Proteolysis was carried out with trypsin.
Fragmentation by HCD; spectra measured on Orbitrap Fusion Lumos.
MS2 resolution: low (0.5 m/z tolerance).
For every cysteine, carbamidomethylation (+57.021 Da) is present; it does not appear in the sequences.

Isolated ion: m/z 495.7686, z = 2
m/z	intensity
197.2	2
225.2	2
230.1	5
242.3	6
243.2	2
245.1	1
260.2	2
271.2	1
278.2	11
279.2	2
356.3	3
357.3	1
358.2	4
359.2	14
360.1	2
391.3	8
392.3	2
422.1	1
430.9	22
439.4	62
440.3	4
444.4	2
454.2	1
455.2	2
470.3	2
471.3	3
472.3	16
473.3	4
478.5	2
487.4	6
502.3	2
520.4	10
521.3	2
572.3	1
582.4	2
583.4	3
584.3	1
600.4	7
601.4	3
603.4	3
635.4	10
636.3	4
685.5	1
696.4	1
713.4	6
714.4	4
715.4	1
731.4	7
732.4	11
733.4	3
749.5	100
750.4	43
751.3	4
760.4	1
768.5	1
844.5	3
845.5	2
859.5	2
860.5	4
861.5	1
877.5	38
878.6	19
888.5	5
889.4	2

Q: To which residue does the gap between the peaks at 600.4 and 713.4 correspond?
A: The gap comes to 113.0. The residue that fits is leucine or isoleucine (L/I), residue mass 113.1.

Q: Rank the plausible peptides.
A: IKNDELMK (confidence 99%)

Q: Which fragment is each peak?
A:
| m/z | ion |
|---|---|
| 225.2 | b2-NH3 |
| 242.3 | b2 |
| 278.2 | y2 |
| 356.3 | b3 |
| 391.3 | y3 |
| 392.3 | y3 iso1 |
| 439.4 | y7²⁺ |
| 471.3 | b4 |
| 520.4 | y4 |
| 521.3 | y4 iso1 |
| 583.4 | b5-NH3 |
| 584.3 | b5-NH3 iso1 |
| 600.4 | b5 |
| 601.4 | b5 iso1 |
| 635.4 | y5 |
| 636.3 | y5 iso1 |
| 713.4 | b6 |
| 731.4 | y6-H2O |
| 732.4 | y6-NH3 |
| 733.4 | y6-NH3 iso1 |
| 749.5 | y6 |
| 750.4 | y6 iso1 |
| 844.5 | b7 |
| 845.5 | b7 iso1 |
| 859.5 | y7-H2O |
| 860.5 | y7-NH3 |
| 861.5 | y7-NH3 iso1 |
| 877.5 | y7 |
| 878.6 | y7 iso1 |

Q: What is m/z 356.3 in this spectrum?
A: The m/z 356.3 peak is b3, meaning the first 3 residues (IKN), charge 1+.

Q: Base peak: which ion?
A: You are looking at y6 at m/z 749.5, which corresponds to the last 6 residues (NDELMK), charge 1+.

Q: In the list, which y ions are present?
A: y2, y3, y4, y5, y6 and y7.